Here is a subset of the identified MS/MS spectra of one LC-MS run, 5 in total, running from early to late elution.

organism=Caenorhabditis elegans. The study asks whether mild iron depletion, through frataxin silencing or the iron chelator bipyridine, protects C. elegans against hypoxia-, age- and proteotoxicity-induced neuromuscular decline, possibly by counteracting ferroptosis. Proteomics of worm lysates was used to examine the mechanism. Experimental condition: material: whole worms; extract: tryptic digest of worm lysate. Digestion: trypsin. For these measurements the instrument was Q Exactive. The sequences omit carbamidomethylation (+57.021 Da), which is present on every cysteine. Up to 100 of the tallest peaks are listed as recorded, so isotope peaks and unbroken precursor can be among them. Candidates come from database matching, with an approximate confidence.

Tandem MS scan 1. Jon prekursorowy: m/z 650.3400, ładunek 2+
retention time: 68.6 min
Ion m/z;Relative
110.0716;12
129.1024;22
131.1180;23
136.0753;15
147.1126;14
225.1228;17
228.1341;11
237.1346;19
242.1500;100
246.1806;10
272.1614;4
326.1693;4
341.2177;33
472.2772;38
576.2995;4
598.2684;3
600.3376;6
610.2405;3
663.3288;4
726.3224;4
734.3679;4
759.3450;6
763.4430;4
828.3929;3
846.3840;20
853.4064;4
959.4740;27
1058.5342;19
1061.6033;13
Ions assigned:
147.1126  y1 +K
246.1806  y2 +V
472.2772  y4 +PE
759.3450  y7 +GDD
846.3840  y8 +S
959.4740  y9 +L
1058.5342  y10 +V
242.1500  b2 +LQ
341.2177  b3 +V
129.1024  y1-18
225.1228  b2-17
228.1341  int. QV
326.1693  int. PEV
Sequences that fit:
* LQVLSGDDPEVK (prob. 0.99)
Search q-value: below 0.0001
Source protein: R151.8A protein (R151.8A, G5EG26)

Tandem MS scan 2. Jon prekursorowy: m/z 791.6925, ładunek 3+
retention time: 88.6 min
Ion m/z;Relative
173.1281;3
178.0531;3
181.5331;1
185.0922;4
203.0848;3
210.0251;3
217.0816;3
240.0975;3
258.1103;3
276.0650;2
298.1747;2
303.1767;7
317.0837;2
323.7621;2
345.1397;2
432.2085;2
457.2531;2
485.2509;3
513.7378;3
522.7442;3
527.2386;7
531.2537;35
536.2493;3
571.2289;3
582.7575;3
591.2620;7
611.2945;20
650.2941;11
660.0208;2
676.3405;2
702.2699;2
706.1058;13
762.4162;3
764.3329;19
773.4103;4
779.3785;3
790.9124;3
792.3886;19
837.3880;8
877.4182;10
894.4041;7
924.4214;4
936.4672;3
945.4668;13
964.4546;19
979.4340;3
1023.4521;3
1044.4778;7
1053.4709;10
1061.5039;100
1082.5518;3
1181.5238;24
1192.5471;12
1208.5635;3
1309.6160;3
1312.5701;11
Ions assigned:
303.1767  y2 +QR
650.2941  y5 +SME
764.3329  y6 +N
877.4182  y7 +L
964.4546  y8 +S
1061.5039  y9 +P
531.2537  y9^2+
1192.5471  y10 +M
203.0848  b2 +MA
611.2945  b6
837.3880  b8 +PE
924.4214  b9 +S
1053.4709  b10 +E
527.2386  b10^2+
1181.5238  b11 +Q
591.2620  b11^2+
1312.5701  b12 +M
1044.4778  y9-17
522.7442  y9-17^2+
582.7575  b11-17^2+
185.0922  int. PS
217.0816  int. ES
240.0975  int. EQ-18
258.1103  int. EQ
298.1747  int. PSL
345.1397  int. SEQ
Sequences that fit:
* MAASHLPESEQMPSLNSMEQR (prob. 0.99)
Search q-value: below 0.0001
Source protein: Vitellogenin-2 (vit-2, P05690)

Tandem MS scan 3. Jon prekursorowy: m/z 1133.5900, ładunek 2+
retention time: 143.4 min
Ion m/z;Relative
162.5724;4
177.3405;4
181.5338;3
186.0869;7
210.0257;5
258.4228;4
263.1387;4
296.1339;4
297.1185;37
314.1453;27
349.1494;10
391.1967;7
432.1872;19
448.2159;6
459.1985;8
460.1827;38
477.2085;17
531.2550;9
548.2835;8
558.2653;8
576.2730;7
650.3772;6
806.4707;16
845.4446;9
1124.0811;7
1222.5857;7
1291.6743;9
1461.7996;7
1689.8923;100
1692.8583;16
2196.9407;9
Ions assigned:
650.3772  y6
806.4707  y8 +GV
1291.6743  y12
1461.7996  y14 +GI
1689.8923  y16 +PM
845.4446  y16^2+
186.0869  b2 +QG
314.1453  b3 +Q
477.2085  b4 +Y
576.2730  b5 +V
296.1339  b3-18
297.1185  b3-17
459.1985  b4-18
460.1827  b4-17
558.2653  b5-18
548.2835  a5
1124.0811  p-18^2+
263.1387  int. YV
349.1494  int. GQY
391.1967  int. QYV
448.2159  int. GQYV
Sequences that fit:
* QGQYVPMGIEEQVGVIYAGVK with an M+1 precursor (prob. 0.90)

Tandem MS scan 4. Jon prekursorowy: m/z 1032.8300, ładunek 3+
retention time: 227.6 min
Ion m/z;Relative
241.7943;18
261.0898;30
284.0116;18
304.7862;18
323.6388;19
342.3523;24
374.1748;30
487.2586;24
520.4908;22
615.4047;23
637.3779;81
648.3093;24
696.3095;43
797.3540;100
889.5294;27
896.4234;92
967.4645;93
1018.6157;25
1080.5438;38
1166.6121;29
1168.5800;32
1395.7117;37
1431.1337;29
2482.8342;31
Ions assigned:
696.3095  y5
797.3540  y6 +T
896.4234  y7 +V
967.4645  y8 +A
1080.5438  y9 +L
261.0898  b2 +ME
374.1748  b3 +L
487.2586  b4 +I
Sequences that fit:
* MELIDLEDDTIDAEVLNSLAVTMENFR (prob. 0.90)
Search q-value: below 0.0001
Source protein: Transitional endoplasmic reticulum ATPase homolog 2 (cdc-48.2, P54812)

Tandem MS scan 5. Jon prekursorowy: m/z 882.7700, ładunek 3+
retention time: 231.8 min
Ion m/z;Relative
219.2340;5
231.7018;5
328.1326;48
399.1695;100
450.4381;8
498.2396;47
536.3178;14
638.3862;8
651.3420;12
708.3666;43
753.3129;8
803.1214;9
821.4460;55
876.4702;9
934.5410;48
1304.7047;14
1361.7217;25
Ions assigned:
536.3178  y4
651.3420  y5 +D
708.3666  y6 +G
821.4460  y7 +L
934.5410  y8 +I
1304.7047  y11 +PSW
1361.7217  y12 +G
Sequences that fit:
* CALAVFSMGSGGFGPSWILGDTFIR (prob. 0.90)
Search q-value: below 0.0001
Source protein: Aspartic protease 1 (asp-1, G5EEI4)